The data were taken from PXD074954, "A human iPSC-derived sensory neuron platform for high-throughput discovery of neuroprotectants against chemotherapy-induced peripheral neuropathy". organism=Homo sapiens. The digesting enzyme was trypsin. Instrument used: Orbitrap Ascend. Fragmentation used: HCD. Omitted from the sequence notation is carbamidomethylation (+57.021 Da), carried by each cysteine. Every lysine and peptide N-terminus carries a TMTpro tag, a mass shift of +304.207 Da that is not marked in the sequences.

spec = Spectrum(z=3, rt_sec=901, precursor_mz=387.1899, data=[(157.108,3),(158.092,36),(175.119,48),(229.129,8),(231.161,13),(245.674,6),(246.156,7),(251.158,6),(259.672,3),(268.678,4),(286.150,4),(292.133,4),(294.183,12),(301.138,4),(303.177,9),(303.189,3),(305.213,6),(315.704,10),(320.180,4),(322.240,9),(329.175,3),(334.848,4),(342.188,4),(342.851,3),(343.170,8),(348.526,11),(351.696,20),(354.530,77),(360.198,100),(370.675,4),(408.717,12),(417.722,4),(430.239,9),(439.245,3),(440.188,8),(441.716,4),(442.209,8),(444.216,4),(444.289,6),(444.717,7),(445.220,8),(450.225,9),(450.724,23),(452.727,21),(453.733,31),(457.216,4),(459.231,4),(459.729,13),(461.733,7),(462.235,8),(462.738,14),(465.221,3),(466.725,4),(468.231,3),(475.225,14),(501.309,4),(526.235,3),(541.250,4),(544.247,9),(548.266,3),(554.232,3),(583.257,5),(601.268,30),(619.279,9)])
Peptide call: RGS(+79.97)DGGAR
ID confidence: 0.99
Alternatives: none in contention
Modifications: phosphorylation on S3 | Chemical formula: C36[13C]7H76N15[15N]2O18P | Calculated monoisotopic mass: 1158.5467 Da | Precursor mass error: +1.0 ppm | Taxon: Homo sapiens | Neutral mass: 1158.548 Da
Explained peaks:
  157.108 y1-H2O
  158.092 y1-NH3
  175.119 y1
  229.129 y2-NH3
  231.161 b1^2
  246.156 y2
  251.158 b2-NH3^2
  259.672 b2^2
  286.150 y3-NH3
  294.183 b3-H3PO4^2
  301.138 y7-H3PO4^2
  303.177 y3
  305.213 cleaved tag
  342.188 y4-H2O
  343.170 b3^2
  351.696 b4-H3PO4^2
  354.530 parent-H3PO4^3
  360.198 y4
  408.717 b6-H3PO4^2
  457.216 y5-H2O
  475.225 y5
  501.309 b2-NH3
  544.247 y6-H3PO4
  601.268 y7-H3PO4